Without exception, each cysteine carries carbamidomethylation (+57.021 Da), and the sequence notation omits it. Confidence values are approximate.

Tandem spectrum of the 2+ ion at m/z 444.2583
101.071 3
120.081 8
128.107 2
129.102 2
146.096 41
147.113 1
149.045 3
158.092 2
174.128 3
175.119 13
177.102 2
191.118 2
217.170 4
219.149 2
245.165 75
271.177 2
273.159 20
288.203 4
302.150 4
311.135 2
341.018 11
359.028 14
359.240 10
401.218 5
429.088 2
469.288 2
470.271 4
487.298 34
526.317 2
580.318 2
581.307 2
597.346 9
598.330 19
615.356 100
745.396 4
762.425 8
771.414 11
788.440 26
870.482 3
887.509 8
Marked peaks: imm(Q) at 101.071, imm(F) at 120.081, y1-NH3 at 158.092, y1 at 175.119, a2 at 245.165, y2-NH3 at 271.177, b2 at 273.159, y2 at 288.203, y3 at 359.240, b3 at 401.218, y4-H2O at 469.288, y4-NH3 at 470.271, y4 at 487.298, y5-NH3 at 598.330, y5 at 615.356, y6-NH3 at 745.396, y6 at 762.425, precursor at 887.509
Best match: [+26.0157]-VFQQALR, probability 0.75
Precursor neutral mass: 886.502 Da

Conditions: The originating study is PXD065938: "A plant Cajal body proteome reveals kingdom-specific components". The sample under study is from Nicotiana benthamiana. Sample conditions: material: leaf nuclear fractions and isolated Cajal bodies; extract: fluorescence-activated sorted nuclei and particles, crosslink reversed; method: label-free, Orbitrap Exploris 480, top20 HCD; pooled peak list. Peptides were produced with trypsin as the protease. Note that fragments of known charge are reported as if singly charged.